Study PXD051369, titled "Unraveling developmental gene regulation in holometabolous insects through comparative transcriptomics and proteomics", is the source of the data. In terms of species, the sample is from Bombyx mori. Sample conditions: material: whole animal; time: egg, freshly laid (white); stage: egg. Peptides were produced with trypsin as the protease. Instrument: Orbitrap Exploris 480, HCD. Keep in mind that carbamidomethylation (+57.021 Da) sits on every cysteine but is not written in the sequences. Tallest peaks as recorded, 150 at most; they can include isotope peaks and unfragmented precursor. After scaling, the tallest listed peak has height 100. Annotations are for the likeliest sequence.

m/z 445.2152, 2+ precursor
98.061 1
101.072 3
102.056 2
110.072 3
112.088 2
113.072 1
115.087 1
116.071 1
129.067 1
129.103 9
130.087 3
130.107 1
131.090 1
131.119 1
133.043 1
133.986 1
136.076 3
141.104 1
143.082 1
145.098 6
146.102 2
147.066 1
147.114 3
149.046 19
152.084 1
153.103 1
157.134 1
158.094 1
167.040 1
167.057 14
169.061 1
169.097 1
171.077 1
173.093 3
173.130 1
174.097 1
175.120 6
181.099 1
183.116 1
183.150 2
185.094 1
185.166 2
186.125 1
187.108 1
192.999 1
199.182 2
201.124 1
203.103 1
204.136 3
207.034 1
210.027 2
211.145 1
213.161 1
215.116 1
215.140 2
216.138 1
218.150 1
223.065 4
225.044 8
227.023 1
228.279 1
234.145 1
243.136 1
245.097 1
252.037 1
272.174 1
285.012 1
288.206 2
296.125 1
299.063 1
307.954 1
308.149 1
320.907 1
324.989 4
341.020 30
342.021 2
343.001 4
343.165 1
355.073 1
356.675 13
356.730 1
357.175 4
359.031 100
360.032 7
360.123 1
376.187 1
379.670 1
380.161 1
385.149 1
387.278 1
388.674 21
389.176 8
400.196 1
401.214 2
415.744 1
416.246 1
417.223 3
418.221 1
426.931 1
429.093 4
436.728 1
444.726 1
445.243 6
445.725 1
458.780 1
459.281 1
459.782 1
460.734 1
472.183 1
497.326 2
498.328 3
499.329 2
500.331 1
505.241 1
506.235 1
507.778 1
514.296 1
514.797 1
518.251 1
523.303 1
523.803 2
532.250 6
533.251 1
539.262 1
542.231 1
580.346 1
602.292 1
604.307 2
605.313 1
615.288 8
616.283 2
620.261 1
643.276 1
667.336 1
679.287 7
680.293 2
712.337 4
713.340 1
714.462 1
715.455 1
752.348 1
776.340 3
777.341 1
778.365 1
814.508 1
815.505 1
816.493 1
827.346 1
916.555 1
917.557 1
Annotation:
175.120: y(1)+
417.223: y(3)+
532.250: y(4)+
679.287: y(5)+
776.340: y(6)+
388.674: y(6)++
211.145: b(2)+
158.094: y(1)-NH3+
400.196: y(3)-NH3+
615.288: y(5)-CH4SO+
712.337: y(6)-CH4SO+
356.675: y(6)-CH4SO++
379.670: y(6)-H2O++
380.161: y(6)-NH3++
183.150: a(2)+
101.072: Q immonium
112.088: R-NH3 immonium
357.175: y(6)-CH4SO++ iso1
389.176: y(6)++ iso1
533.251: y(4)+ iso1
680.293: y(5)+ iso1
713.340: y(6)-CH4SO+ iso1
777.341: y(6)+ iso1
Top hit: LPM[Oxidation]DNQR
Confidence in the match: high
Modified residues: oxidation on M3 | Elemental formula: C35H60N12O13S | Theoretical neutral mass: 888.4124 Da | Explained intensity: 23% | Bond coverage: 5 of 6 | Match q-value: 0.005 | Organism: Bombyx mori | Precursor neutral mass: 888.416 Da | Order not fixed by the main ion series: N5-Q6